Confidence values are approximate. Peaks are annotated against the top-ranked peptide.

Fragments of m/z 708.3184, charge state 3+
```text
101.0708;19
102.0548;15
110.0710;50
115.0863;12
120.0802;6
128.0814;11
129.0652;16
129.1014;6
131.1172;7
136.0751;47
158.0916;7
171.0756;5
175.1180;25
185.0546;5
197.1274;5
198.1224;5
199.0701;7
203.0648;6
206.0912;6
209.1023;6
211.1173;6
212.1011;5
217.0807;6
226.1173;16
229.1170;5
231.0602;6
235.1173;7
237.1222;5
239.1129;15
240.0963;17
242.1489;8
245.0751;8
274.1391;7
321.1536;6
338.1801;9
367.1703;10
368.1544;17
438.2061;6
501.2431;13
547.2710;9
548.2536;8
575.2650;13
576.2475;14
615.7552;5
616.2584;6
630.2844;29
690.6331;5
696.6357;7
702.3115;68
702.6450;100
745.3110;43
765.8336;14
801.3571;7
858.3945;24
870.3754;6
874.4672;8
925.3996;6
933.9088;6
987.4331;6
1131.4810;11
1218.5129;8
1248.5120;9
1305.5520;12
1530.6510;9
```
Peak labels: 702.65 prec-NH3³⁺, 702.31 prec-H2O³⁺, 110.07 immonium H, 136.08 immonium Y, 745.31 y5, 630.28 y4, 175.12 y1, 858.39 y6, 101.07 a1, 368.15 b3-NH3, 240.10 b2-NH3, 226.12 PQ internal, 102.05 immonium E, 239.11 b2-H2O, 765.83 y13²⁺, 576.25 b5-NH3, 575.27 b5-H2O, 501.24 y3, 1305.55 y11, 1131.48 y9, 367.17 b3-H2O, 1248.51 b12-NH3, 1530.65 y13, 338.18 y2, 245.08 DE internal, 1218.51 y10, 199.07 SE-H2O internal, 235.12 HP internal, 801.36 b7-NH3, 158.09 y1-NH3, 925.40 y16-NH3²⁺, 209.10 AH internal, 987.43 y7, 933.91 y16²⁺, 217.08 SE internal, 438.21 b4-H2O, 321.15 y2-NH3, 229.12 LD internal, 198.12 PQ-CO internal
Peptide candidates:
#1 QQQAHPQSSGSELDEYYR (0.99)
Modified residues: none
Formula: C89H131N27O34
Calculated mass: 2121.9352 Da
Share of listed intensity explained: 80%
Bond coverage: 12 of 17
From protein: Thrombospondin type 1 domain containing protein (Bm7870, A0A4E9EZP8)
Location: 666-683
Protein's organism: Brugia malayi

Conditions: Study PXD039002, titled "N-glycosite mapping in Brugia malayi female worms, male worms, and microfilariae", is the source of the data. Organism of origin: Brugia malayi. Sample details: material: whole worms; time: adult male; treatment: PNGase F deglycosylation in 18O water; extract: total tryptic peptides (no enrichment). The protease here was trypsin. The measurements were made on Q Exactive.